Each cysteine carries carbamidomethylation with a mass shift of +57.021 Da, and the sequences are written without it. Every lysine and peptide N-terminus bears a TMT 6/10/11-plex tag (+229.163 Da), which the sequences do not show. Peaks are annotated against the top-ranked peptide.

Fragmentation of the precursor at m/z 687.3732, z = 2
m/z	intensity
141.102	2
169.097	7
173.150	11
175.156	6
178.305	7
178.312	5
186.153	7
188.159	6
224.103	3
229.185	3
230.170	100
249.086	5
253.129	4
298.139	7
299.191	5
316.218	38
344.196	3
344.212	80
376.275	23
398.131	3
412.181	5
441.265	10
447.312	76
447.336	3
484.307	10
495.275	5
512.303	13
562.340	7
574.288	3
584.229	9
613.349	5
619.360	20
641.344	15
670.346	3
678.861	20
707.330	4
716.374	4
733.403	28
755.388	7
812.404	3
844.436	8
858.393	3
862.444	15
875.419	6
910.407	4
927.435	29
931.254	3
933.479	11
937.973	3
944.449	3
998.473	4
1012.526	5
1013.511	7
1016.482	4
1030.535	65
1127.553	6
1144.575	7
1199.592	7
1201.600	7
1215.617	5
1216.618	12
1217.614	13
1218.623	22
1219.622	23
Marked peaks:
internal PA-CO 141.102
internal PA 169.097
cleaved tag 230.170
internal PAE 298.139
a1 316.218
b1 344.212
y1 376.275
internal PAEN 412.181
b2 441.265
y2 447.312
a3 484.307
b3-NH3 495.275
b3 512.303
y3 562.340
internal PAENGD 584.229
a4 613.349
y4 619.360
b4 641.344
precursor-NH3²⁺ 678.861
y5-NH3 716.374
y5 733.403
b5 755.388
b6 812.404
y6-H2O 844.436
y6 862.444
b7-NH3 910.407
b7 927.435
y7 933.479
b8 998.473
y8-H2O 1012.526
y8-NH3 1013.511
y8 1030.535
Putative peptide: NPAENGDAK (high)
Modifications: only the fixed ones | Molecular formula: C52[13C]8H98N14[15N]2O20 | Theoretical neutral mass: 1372.7352 Da | Explained intensity: 76% | Bond coverage: 8 of 8 | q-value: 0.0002 | Observed mass: 1372.732 Da | Order not shown by the fragments: none

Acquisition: Derived from Mus musculus. Conditions of this sample: material: jejunal tissue. Protein digestion was performed with trypsin. The measurements used Orbitrap Fusion Lumos as the mass spectrometer and HCD for fragmentation.